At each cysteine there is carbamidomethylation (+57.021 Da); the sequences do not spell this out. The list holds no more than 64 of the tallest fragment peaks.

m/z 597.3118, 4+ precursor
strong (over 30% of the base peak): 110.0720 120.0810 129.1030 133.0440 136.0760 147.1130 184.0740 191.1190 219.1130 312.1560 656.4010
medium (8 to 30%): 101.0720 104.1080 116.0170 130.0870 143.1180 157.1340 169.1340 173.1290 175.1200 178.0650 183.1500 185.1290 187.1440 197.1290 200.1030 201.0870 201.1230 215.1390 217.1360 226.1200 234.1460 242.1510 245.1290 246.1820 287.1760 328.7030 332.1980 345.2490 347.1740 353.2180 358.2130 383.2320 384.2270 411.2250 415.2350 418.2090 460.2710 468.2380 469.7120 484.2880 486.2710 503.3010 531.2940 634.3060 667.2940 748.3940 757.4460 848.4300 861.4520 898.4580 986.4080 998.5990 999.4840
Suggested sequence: FALAGAICCSVTHGALTPVDVVK (90%)
Molecular formula: C105H172N28O31S2
Theoretical neutral mass: 2385.2185 Da
Intensity explained: 53%
Bonds covered: 9 of 22
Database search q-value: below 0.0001
Species: Neurospora crassa
Observed mass: 2385.218 Da
Assigned peaks:
147.11  y1 +K
246.18  y2 +V
345.25  y3 +V
173.13  y3^2
656.40  y6 +PVD
328.70  y6^2
757.45  y7 +T
998.60  y10 +GAL
219.11  b2 +FA
332.20  b3 +L
531.29  b6 +AGA
129.10  y1-H2O
130.09  y1-NH3
191.12  a2
503.30  a6
200.10  AGA internal
242.15  LAG internal
312.16  PVD internal
383.23  ALTP internal
411.23  PVDV internal
110.07  imm. H
120.08  imm. F
133.04  imm. C(cam)

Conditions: In terms of species, the sample is from Neurospora crassa. Sample conditions: strain: FGSC 2489; genotype: wild type; medium: Vogel's salts, pre-grown on 2% sucrose; treatment: D-xylose; dose: 2 mM; time: 2 minute. Digestion was done with trypsin. MS/MS acquired on Q Exactive.